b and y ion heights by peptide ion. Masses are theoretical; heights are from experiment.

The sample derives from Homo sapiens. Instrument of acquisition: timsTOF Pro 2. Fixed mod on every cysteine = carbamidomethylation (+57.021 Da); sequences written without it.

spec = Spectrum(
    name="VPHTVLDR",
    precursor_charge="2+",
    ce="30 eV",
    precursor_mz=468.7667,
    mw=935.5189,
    mz=[290.15,403.23,502.30,534.30,740.40],
    intensity=[33.7,24.4,31.0,27.5,100.0],
    ion=["y(2)","y(3)","y(4)","b(5)","y(6)"]
)

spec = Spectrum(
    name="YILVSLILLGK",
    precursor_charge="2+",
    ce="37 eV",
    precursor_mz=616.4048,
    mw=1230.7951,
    mz=[204.13,277.15,430.30,656.47,743.50,842.57,915.59,955.66,1068.74],
    intensity=[58.1,60.2,60.2,31.8,100.0,35.1,6.1,51.4,41.9],
    ion=["y(2)","b(2)","y(4)","y(6)","y(7)","y(8)","b(8)","y(9)","y(10)"]
)

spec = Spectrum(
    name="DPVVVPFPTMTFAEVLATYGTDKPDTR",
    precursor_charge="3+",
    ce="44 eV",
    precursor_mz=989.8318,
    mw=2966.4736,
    mz=[312.16,391.19,411.22,488.25,510.29,577.28,607.34,616.34,731.37,754.41,889.44,942.97,1052.50,1107.54,1153.55,1181.08,1224.59,1229.60,1279.14,1328.67,1337.67,1565.78,1636.82],
    intensity=[94.7,23.8,42.8,25.4,88.9,56.6,75.7,23.3,42.3,21.2,36.0,60.8,37.6,52.4,25.4,32.3,24.3,100.0,10.6,65.6,10.6,20.1,4.8],
    ion=["b(3)","y(3)","b(4)","y(4)","b(5)","y(10)^2","b(6)","y(5)","y(6)","b(7)","y(8)","y(17)^2","y(9)","y(20)^2","y(10)","y(21)^2","y(11)","y(22)^2","y(23)^2","y(24)^2","y(12)","y(14)","y(15)"]
)

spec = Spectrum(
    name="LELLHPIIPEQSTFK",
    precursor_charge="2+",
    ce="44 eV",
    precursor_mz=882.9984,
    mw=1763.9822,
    mz=[243.13,294.18,356.22,395.23,469.30,482.26,606.36,610.32,703.41,739.36,816.50,836.41,929.58,949.50,1062.58,1159.64,1283.74,1296.69,1370.77,1409.78],
    intensity=[34.3,58.9,58.4,22.7,20.3,24.6,58.9,51.7,8.7,9.2,46.4,62.3,23.7,30.9,28.0,100.0,23.2,23.2,24.2,10.6],
    ion=["b(2)","y(2)","b(3)","y(3)","b(4)","y(4)","b(5)","y(5)","b(6)","y(6)","b(7)","y(7)","b(8)","y(8)","y(9)","y(10)","b(11)","y(11)","b(12)","y(12)"]
)

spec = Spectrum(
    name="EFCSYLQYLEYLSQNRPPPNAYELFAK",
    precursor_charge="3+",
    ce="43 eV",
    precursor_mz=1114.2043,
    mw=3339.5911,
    mz=[437.15,524.18,687.24,770.41,800.33,822.93,866.44,928.39,1069.04,1091.45,1193.56,1207.11,1246.65,1250.58,1271.14,1327.68,1333.58,1409.22],
    intensity=[49.2,54.8,44.4,34.7,77.4,76.6,49.2,59.7,51.6,32.3,15.3,63.7,40.3,70.2,66.2,100.0,38.7,33.1],
    ion=["b(3)","b(4)","b(5)","y(6)","b(6)","y(14)^2","y(15)^2","b(7)","y(18)^2","b(8)","b(19)^2","y(20)^2","y(11)","b(20)^2","y(21)^2","y(22)^2","b(10)","y(23)^2"]
)

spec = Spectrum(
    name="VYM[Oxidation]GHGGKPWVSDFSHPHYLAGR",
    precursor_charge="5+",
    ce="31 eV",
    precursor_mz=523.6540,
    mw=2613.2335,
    mz=[232.14,263.14,303.18,358.70,407.22,416.26,475.75,519.27,565.27,579.32,592.80,604.25,614.80,650.32,693.83,716.38,743.37,813.44,836.40,846.39,884.93,943.45,950.50,1006.00,1037.53,1299.62],
    intensity=[41.6,64.8,30.1,100.0,37.9,35.6,57.1,55.3,45.2,34.7,26.9,17.8,52.1,46.6,43.4,36.1,49.3,63.0,46.6,21.0,45.2,26.9,36.1,42.5,23.3,26.0],
    ion=["y(2)","b(2)","y(3)","y(6)^2","y(7)^2","y(4)","y(8)^2","y(9)^2","b(10)^2","y(5)","y(10)^2","b(5)","b(11)^2","y(11)^2","y(12)^2","y(6)","y(13)^2","y(7)","y(14)^2","b(8)","y(15)^2","b(9)","y(8)","y(18)^2","y(9)","y(11)"]
)

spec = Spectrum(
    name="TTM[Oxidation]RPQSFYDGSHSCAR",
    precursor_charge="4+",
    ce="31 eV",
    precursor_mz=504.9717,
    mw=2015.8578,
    mz=[387.67,406.19,493.22,600.25,774.33,889.36,1052.42],
    intensity=[94.6,43.8,71.4,99.1,100.0,58.9,49.1],
    ion=["y(7)^2","y(3)","y(4)","y(10)^2","y(7)","y(8)","y(9)"]
)